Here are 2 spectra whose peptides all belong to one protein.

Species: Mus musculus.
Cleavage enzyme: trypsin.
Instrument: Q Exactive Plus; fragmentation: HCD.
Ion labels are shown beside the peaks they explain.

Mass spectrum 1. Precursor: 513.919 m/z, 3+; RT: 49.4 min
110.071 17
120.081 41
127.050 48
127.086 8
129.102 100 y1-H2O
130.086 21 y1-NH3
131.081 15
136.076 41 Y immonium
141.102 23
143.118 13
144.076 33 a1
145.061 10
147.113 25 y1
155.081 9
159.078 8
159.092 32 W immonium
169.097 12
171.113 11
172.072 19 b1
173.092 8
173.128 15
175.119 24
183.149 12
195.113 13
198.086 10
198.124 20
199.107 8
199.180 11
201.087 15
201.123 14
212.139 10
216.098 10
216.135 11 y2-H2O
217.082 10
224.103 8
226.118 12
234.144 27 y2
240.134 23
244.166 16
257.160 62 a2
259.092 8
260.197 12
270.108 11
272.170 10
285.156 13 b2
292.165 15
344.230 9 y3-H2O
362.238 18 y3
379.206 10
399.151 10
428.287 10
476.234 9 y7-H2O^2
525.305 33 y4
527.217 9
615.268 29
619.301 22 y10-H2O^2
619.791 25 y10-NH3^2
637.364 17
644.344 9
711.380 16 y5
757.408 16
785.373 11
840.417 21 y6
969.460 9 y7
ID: [Carbamidomethyl]-NLQSAEEWYKSK
ID confidence: 90%

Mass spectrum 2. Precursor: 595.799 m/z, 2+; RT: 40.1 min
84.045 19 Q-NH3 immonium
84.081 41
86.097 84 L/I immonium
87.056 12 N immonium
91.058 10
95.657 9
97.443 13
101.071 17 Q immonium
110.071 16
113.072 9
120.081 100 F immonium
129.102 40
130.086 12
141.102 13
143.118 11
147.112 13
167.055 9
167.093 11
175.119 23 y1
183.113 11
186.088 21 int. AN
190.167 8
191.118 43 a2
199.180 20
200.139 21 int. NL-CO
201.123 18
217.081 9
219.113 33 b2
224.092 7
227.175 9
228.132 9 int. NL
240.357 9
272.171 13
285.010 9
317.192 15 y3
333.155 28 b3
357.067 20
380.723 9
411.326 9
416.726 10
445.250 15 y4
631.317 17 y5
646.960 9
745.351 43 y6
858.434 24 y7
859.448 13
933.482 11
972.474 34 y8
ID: FANLNE[Carbamidomethyl]QAAR
ID confidence: 90%

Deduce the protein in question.
Alpha-internexin (Ina, P46660).

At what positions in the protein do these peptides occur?
NLQSAEEWYKSK (279-290), FANLNEQAAR (291-300).

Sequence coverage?
They account for 22 of the protein's 501 residues (4%).